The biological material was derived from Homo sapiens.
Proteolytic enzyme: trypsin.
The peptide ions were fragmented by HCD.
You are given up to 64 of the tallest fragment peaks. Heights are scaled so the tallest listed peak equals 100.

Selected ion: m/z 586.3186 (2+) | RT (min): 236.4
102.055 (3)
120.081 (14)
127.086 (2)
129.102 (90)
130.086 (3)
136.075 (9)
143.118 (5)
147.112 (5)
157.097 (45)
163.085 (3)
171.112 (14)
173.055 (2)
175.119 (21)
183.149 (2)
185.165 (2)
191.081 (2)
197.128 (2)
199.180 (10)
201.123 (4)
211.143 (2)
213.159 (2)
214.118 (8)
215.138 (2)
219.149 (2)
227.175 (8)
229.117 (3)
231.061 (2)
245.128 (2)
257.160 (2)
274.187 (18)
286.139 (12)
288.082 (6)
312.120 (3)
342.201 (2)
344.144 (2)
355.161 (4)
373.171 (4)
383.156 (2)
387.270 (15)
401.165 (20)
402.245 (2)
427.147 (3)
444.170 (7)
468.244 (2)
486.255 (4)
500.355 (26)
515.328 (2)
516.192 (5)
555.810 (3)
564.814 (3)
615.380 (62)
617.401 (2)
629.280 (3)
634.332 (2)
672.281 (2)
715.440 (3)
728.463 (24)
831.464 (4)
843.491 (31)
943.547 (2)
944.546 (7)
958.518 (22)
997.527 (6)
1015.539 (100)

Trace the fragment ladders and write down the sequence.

A precursor at m/z 586.3186 with charge 2+ means a neutral mass of 1170.623 Da.

y series, read from the C-terminus, beginning at water plus a proton (19.018):
y1 175.119: +156.101 = R
y2 274.187: +99.068 = V
y3 387.270: +113.083 = L/I
y4 500.355: +113.085 = L/I
y5 615.380: +115.025 = D
y6 728.463: +113.083 = L/I
y7 843.491: +115.028 = D
y8 958.518: +115.027 = D
y9 1015.539: +57.021 = G
Last y -> MH+ (whole peptide): 156.09 = a mass that would fit R, or G + V

We read the b series from the N-terminus, starting from a proton (1.007):
b ion 157.097: +156.090 = a mass that would fit R, or G + V
b ion 214.118: +57.021 = G
b ion 444.170: +230.052 = maybe D + D
b ion 672.281: +228.111 = a mass that would fit D + L/I, or E + V, or M + P

Combined: <156.090>GDDLDLLVR. These steps give only the mass of each gap. Each L may be isoleucine.

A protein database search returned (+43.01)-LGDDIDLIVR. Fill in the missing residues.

- (+43.01)-L: calculated 156.090, observed 156.090
The whole peptide comes to 1170.624 Da, against 1170.623 measured.

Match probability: 0.99
Fragment matches: 129.102 is a1 | 157.097 is b1 | 173.055 is GD internal | 175.119 is y1 | 185.165 is IV-CO internal | 199.180 is LI-CO internal | 201.123 is DI-CO internal | 213.159 is IV internal | 214.118 is b2 | 227.175 is LI internal | 229.117 is DI internal | 231.061 is DD internal | 257.160 is y2-NH3 | 274.187 is y2 | 288.082 is GDD internal | 342.201 is IDL internal | 344.144 is DDI internal | 387.270 is y3 | 401.165 is GDDI internal | 444.170 is b4 | 500.355 is y4 | 615.380 is y5 | 672.281 is b6 | 728.463 is y6 | 843.491 is y7 | 958.518 is y8 | 1015.539 is y9